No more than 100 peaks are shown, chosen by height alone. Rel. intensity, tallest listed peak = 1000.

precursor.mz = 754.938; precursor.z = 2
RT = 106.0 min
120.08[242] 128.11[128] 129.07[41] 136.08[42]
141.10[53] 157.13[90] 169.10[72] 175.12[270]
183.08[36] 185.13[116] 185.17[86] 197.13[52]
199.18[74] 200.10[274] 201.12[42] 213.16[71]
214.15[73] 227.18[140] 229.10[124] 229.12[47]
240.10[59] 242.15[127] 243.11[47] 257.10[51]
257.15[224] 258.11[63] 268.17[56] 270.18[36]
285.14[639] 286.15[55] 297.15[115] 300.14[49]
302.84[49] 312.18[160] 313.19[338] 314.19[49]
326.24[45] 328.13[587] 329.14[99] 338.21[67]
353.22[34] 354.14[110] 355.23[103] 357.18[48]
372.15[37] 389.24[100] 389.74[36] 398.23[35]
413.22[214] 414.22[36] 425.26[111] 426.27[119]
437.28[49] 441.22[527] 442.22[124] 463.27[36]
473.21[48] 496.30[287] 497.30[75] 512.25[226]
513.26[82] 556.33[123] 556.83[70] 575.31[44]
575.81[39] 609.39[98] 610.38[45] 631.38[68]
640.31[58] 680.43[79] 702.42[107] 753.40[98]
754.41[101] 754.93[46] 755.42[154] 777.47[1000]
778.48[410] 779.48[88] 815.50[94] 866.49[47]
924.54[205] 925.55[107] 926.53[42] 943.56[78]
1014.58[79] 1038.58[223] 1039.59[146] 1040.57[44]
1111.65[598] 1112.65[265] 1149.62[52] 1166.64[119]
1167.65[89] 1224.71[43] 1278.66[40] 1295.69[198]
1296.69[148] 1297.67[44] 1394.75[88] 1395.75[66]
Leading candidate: [+42.0106]-LEIPAQLATLLER
Est. probability: 70%
Next best: something else [30%]
Annotated peaks:
* 128.11 = a1
* 175.12 = y1
* 257.15 = a2
* 285.14 = b2
* 286.15 = b2 isotope
* 297.15 = int. PAQ
* 313.19 = int. AQL
* 314.19 = int. AQL isotope
* 398.23 = b3
* 463.27 = y8-H2O²⁺
* 556.33 = y10²⁺
* 556.83 = y10²⁺ isotope
* 631.38 = y5
* 702.42 = y6
* 815.50 = y7
* 926.53 = y8-NH3
* 943.56 = y8
* 1014.58 = y9
* 1111.65 = y10
* 1112.65 = y10 isotope
* 1224.71 = y11

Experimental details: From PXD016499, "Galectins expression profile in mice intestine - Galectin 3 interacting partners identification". Source species: Mus musculus. Experimental condition: strain: C57BL/6; material: jejunum enterocytes. Digestion of the proteins employed trypsin. The method of fragmentation was HCD.